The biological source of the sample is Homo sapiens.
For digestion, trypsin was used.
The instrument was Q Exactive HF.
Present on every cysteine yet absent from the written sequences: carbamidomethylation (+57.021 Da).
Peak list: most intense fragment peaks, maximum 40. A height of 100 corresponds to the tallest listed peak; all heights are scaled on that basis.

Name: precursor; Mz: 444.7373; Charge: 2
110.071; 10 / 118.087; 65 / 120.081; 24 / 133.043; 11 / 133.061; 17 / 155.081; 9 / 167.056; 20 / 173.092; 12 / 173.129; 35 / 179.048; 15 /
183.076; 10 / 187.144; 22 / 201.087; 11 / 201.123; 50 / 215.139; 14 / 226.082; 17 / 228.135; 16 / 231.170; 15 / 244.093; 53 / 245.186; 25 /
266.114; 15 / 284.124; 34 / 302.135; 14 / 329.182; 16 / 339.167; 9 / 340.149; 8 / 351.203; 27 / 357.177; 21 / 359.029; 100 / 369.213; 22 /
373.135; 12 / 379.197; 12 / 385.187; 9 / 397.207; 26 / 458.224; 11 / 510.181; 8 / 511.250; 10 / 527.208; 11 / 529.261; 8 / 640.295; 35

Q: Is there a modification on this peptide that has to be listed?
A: No reportable modification.

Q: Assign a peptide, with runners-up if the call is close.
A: EATINELV (prob. 0.99)

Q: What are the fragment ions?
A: y1 (118.087), b6-18 (640.295), b3-18 (284.124), b4-18 (397.207), internal-INE (357.177), internal-TIN (329.182), y2 (231.170), b3 (302.135), a2 (173.092), b2 (201.087), internal-TINE (458.224), b2-18 (183.076), b5-18 (511.250), internal-INE-18 (339.167), b5 (529.261)

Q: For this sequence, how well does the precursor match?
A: Calculated m/z 444.7373 implies an error of 0.0 ppm.